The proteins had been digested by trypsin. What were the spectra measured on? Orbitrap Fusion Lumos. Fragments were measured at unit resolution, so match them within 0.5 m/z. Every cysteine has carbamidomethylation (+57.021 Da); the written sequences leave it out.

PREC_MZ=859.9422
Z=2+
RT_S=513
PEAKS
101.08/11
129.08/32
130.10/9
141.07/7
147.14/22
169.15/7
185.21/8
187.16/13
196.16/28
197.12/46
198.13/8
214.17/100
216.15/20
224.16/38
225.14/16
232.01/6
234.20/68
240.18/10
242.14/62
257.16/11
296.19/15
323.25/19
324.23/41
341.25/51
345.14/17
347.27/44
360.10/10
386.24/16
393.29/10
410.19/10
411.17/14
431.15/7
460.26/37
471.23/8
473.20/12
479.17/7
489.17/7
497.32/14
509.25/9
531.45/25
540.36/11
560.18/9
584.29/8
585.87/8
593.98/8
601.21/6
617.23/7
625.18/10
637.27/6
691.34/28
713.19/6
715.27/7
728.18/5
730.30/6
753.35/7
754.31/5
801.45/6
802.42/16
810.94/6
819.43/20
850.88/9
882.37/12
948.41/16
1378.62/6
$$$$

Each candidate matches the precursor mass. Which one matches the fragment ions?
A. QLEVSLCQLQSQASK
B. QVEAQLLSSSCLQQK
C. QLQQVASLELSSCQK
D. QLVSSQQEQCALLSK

Answer: D, QLVSSQQEQCALLSK. Count of matched b and y ions: 4 for A, 2 for B, 2 for C and 12 for D.

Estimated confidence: 99%
Fragment annotation: 101.08: a1, 129.08: y1-18, 147.14: y1, 214.17: a2, 216.15: y2-18, 224.16: b2-18, 234.20: y2, 242.14: b2, 323.25: b3-18, 324.23: b3-17, 341.25: b3, 347.27: y3, 410.19: b4-18 or y7(2+), 411.17: b4-17, 460.26: y4, 497.32: b5-18, 531.45: y5, 593.98: y10-18(2+), 691.34: y6, 753.35: b7-18, 801.45: y7-18, 802.42: y7-17, 819.43: y7, 850.88: precursor-18(2+), 882.37: b8-18, 948.41: y8, 1378.62: y12